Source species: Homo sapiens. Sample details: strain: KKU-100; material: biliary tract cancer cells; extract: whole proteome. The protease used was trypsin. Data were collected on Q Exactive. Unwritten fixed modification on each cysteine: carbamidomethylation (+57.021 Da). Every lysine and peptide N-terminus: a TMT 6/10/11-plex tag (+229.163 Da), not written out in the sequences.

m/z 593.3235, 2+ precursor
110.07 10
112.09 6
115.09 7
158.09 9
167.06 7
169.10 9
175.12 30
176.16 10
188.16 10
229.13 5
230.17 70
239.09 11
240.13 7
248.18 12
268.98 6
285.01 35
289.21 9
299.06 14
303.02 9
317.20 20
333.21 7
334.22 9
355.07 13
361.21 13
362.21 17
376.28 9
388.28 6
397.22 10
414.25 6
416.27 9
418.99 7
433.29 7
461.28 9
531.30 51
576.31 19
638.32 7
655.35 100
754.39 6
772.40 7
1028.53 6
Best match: SVDPGSPAAR
Conf.: near certain
Other candidates: none found
Modified residues: only the fixed ones | Calculated monoisotopic mass: 1184.6352 Da | Precursor error: -2.4 ppm | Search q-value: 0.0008 | Order taken from the database: P4-S6, P7-A9
Marked peaks: 112.09 -> immonium R-17, 158.09 -> y1-17, 169.10 -> internal PA, 175.12 -> y1, 229.13 -> y2-17, 230.17 -> whole tag, 240.13 -> internal PAA, 289.21 -> a1, 317.20 -> b1, 388.28 -> a2, 397.22 -> y4-17, 414.25 -> y4, 416.27 -> b2, 531.30 -> b3, 638.32 -> y7-17, 655.35 -> y7, 754.39 -> b6-18, 772.40 -> b6